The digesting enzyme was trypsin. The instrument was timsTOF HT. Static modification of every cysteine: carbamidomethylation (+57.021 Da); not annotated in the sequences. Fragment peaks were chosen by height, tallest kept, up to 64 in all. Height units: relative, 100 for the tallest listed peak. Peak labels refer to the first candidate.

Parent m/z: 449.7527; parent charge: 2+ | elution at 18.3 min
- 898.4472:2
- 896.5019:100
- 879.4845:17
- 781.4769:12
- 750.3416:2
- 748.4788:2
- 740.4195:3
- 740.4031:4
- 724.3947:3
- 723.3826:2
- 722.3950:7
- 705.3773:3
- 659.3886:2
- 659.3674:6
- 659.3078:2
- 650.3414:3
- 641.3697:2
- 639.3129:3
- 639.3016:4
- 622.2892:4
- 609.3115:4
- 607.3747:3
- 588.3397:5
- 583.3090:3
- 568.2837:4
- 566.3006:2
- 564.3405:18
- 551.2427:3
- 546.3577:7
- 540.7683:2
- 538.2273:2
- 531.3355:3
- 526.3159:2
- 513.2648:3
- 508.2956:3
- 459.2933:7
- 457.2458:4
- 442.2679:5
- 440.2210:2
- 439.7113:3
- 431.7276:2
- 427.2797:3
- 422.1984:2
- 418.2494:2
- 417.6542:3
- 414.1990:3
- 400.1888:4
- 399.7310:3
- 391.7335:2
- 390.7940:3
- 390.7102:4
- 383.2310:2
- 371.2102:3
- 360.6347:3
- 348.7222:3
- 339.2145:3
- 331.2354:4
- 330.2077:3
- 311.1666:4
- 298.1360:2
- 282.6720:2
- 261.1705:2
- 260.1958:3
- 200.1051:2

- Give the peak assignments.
  260.1958: y2
331.2354: y3
459.2933: y4
588.3397: y5
659.3674: y6
311.1666: b3
440.2210: b4
568.2837: b5
639.3129: b6
442.2679: y4-NH3
641.3697: y6-H2O
422.1984: b4-H2O
551.2427: b5-NH3
622.2892: b6-NH3

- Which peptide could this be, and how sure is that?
  [-17.0265]-QKAEQAIK
How sure: near certain

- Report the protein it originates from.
  Peptide methionine sulfoxide reductase MsrA (msrA, A0A3M7LF26), residues 111 to 118.

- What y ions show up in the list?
  y2, y3, y4, y5 and y6.

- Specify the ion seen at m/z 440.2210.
  The identity of the m/z 440.2210 peak is b4: the first 4 residues (QKAE), charge 1+.